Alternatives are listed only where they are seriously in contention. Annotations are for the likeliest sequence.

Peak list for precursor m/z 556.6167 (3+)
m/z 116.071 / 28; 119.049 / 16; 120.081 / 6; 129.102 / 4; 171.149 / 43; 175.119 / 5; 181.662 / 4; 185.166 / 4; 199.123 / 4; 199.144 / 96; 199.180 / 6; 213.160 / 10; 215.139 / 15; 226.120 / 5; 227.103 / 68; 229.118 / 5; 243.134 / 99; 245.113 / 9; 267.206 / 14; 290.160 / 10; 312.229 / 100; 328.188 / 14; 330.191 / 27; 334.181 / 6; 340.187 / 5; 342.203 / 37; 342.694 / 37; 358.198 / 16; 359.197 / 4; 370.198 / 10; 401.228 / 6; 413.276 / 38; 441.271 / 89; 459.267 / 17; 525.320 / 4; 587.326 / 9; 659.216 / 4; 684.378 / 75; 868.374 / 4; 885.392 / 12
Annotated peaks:
* 684.378 = y7
* 342.203 = b3
* 342.694 = y7^2+
* 459.267 = y5
* 885.392 = b8
* 587.326 = y6
* 334.181 = y7-NH3^2+
* 199.180 = a2
* 175.119 = y1
* 868.374 = b8-NH3
Candidate sequences:
1) ILDENGNEVPQGAVGR (prob. 0.90)
Mods: none
Bonds covered: 6 of 15
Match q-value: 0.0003
Taxon: Mycobacterium tuberculosis
Observed mass: 1666.828 Da
Order not shown by the fragments: I1-D3, E4-E8, G12-G15

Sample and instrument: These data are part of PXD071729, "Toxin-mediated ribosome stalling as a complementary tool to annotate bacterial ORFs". The biological source of the sample is Mycobacterium tuberculosis H37Rv. Protease: trypsin. Instrument used: Orbitrap Eclipse.